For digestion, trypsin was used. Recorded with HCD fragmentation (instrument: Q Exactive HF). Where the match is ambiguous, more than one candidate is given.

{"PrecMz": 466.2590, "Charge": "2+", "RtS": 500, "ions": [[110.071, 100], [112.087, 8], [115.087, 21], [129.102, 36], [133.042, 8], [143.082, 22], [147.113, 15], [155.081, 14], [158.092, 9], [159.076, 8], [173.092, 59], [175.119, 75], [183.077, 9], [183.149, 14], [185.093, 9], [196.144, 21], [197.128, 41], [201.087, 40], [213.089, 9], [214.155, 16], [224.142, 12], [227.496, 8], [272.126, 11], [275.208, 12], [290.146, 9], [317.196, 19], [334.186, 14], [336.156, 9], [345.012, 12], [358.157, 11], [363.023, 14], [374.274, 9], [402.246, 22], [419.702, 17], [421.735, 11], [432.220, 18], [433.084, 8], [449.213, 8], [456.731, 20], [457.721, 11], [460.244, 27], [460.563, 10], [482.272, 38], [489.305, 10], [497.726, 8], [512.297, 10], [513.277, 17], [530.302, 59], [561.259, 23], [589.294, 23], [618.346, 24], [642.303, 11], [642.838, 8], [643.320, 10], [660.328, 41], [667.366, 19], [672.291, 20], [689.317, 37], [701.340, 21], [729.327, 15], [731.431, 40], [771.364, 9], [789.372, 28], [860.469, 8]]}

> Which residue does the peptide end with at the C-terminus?
Residue: lysine (K).

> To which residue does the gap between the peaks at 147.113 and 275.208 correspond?
Subtraction gives 128.095, which matches the residue mass of lysine (K) (128.095).

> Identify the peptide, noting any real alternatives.
  AEIEN[+0.9840]VKK (very high, 99%)

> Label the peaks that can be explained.
y1-H2O = 129.102; y1 = 147.113; a2 = 173.092; b2-H2O = 183.077; b2 = 201.087; y2 = 275.208; y3 = 374.274; y7-H2O^2+ = 421.735; y4 = 489.305; y5 = 618.346; y6 = 731.431; y7 = 860.469